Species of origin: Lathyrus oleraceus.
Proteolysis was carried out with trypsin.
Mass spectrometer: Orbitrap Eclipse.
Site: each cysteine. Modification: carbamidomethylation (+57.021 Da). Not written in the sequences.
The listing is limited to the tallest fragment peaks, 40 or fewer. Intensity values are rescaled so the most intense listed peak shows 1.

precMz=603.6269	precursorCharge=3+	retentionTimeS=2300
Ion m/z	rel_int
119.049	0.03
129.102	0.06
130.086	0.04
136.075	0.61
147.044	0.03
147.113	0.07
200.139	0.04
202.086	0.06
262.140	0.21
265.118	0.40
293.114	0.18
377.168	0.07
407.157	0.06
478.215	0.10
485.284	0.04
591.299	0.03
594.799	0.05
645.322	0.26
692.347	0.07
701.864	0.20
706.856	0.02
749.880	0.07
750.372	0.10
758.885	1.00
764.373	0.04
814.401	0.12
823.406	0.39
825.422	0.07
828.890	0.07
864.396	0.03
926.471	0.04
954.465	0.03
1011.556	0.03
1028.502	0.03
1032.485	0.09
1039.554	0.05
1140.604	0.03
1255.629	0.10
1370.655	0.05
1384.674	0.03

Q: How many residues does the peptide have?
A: Residue count: 16.

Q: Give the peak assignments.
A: 147.113: y(1), 262.140: y(2), 377.168: y(3), 478.215: y(4), 591.299: y(5), 692.347: y(6), 864.396: y(8), 1032.485: y(10), 594.799: y(11)²⁺, 645.322: y(12)²⁺, 701.864: y(13)²⁺, 758.885: y(14)²⁺, 823.406: y(15)²⁺, 293.114: b(2), 407.157: b(3), 129.102: y(1)-H2O, 130.086: y(1)-NH3, 749.880: y(14)-H2O²⁺, 750.372: y(14)-NH3²⁺, 814.401: y(15)-H2O²⁺, 265.118: a(2), 485.284: NLTR internal, 136.075: imm. Y

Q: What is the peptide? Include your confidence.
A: YENLTRPAGDTLTDDK (0.99)